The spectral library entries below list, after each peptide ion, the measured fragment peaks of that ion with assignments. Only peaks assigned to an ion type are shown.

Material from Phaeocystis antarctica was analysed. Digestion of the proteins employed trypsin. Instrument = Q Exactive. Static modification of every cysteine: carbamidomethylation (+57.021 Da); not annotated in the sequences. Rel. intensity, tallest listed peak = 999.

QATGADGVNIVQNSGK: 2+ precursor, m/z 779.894
129.102 695 y1-H2O
130.086 116 y1-NH3
147.112 262 y1
155.081 616 internal AT-H2O
159.076 131 internal TG
172.108 523 a2
173.092 279 internal AT
182.092 202 b2-H2O
183.076 180 b2-NH3
186.123 127 y2-H2O
200.103 692 b2
204.133 548 y2
212.102 164 internal ATG-H2O
228.133 160 internal NI
230.112 118 internal ATG
244.092 161 internal GAD
283.139 149 b3-H2O
284.122 433 b3-NH3
291.165 277 y3
340.163 134 b4-H2O
341.145 796 b4-NH3
345.138 135 internal TGAD
405.210 784 y4
412.183 222 b5-NH3
515.260 240 y5-H2O
516.242 466 y5-NH3
526.223 161 b6-H2O
533.265 781 y5
632.333 999 y6
745.417 257 y7
770.888 515 parent-H2O++
859.463 910 y8
1008.504 204 b11-H2O
1015.545 562 y10
1130.582 628 y11
1258.641 464 y13
Match confidence: very strong

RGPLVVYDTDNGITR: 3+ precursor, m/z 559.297
127.086 38 internal GP-CO
136.076 999 imm Y
143.118 34 internal GI-CO
155.081 140 internal GP
157.108 25 y1-H2O
158.092 38 y1-NH3
171.112 33 internal GI
175.119 346 y1
185.165 122 internal LV-CO
187.144 29 internal IT-CO
189.086 41 internal DT-CO
197.128 47 internal IT-H2O
199.071 31 internal DT-H2O
213.159 37 internal LV
215.139 46 internal IT
217.081 94 internal DT
230.078 22 internal DN
235.144 74 internal VY-CO
251.102 38 internal YD-CO
259.141 27 y2-NH3
263.140 27 internal VY
268.165 43 internal GPL
276.166 130 y2
279.097 163 internal YD
389.249 36 y3
396.270 102 a4
424.266 427 b4
437.205 23 y8-H2O++
446.273 226 y4
495.340 478 a5
523.335 970 b5
543.287 96 y5-NH3
594.409 414 a6
622.403 746 b6
658.314 37 y6-NH3
675.339 210 y6
776.385 340 y7
785.475 74 b7
873.407 124 y8-H2O
874.400 104 y8-NH3
891.414 375 y8
900.497 145 b8
1036.470 38 y9-H2O
1037.462 87 y9-NH3
1054.479 220 y9
Match confidence: very strong

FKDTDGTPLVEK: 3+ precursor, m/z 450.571
101.108 21 imm K
102.055 100 imm E
120.081 878 imm F
129.103 999 y1-H2O
130.087 213 y1-NH3
131.081 131 internal GT-CO
147.113 381 y1
159.077 69 internal GT
183.149 350 internal PL-CO
185.165 78 internal LV-CO
189.087 86 internal DT-CO
199.072 35 internal DT-H2O
201.123 83 internal VE-CO
211.144 561 internal PL
213.160 54 internal LV
217.082 78 internal DT
229.118 95 internal VE
244.130 17 internal KD
256.093 18 internal TDG-H2O
258.145 260 y2-H2O
259.145 32 b2-NH3
274.104 18 internal TDG
276.153 255 y2
284.179 17 y5-H2O++
293.184 390 y5++
310.212 169 internal PLV
345.178 18 internal KDT
374.169 34 b3-NH3
375.224 346 y3
389.132 25 internal DTDG
391.197 23 b3
439.255 89 internal PLVE
488.310 234 y4
492.244 33 b4
585.362 447 y5
607.272 27 b5
646.278 20 b6-H2O
664.295 77 b6
725.414 24 y7-H2O
747.333 19 b7-H2O
Match confidence: very strong

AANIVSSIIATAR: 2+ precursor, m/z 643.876
112.087 90 imm R-NH3
115.087 241 a2
143.082 389 b2
158.092 109 y1-NH3
175.119 514 y1
246.156 52 y2
257.124 932 b3
299.172 50 internal ANI
327.203 42 internal NIV
342.213 352 a4
370.210 212 b4
418.241 108 y4
452.254 38 b5-NH3
531.325 150 y5
731.441 216 y7
818.473 999 y8
917.543 826 y9
Match confidence: very strong

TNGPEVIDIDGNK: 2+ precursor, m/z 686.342
102.055 343 imm E
129.102 926 y1-H2O
130.086 204 y1-NH3
147.113 401 y1
198.085 112 b2-H2O
199.071 132 b2-NH3
216.098 582 b2
244.129 53 y2-NH3
255.107 72 b3-H2O
261.155 76 y2
273.118 156 b3
284.123 453 internal GPE
318.177 560 y3
326.170 175 internal PEV
383.192 69 internal GPEV
433.203 318 y4
482.186 176 b5-NH3
546.288 289 y5
550.288 52 y10++
554.280 68 internal PEVID
661.313 699 y6
757.365 69 y7-NH3
774.397 999 y7
873.470 577 y8
1002.508 210 y9
1099.562 225 y10
1156.577 337 y11
Match confidence: very strong

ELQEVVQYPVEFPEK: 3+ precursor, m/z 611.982
129.102 347 y1-H2O
130.086 153 y1-NH3
136.076 999 imm Y
147.113 211 y1
187.108 34 y3++
215.139 222 a2
225.123 81 b2-H2O
243.134 180 b2
258.145 119 y2-H2O
326.171 178 internal PVE
353.182 143 b3-H2O
357.174 68 internal QEV
371.192 83 b3
373.208 358 y3
423.225 127 y7++
473.236 95 internal PVEF
482.222 130 b4-H2O
500.233 76 b4
520.278 155 y4
581.300 39 b5-H2O
599.304 114 b5
649.318 116 y5
748.385 92 y6
827.437 42 y7-H2O
845.440 369 y7
1008.496 102 y8
Match confidence: very strong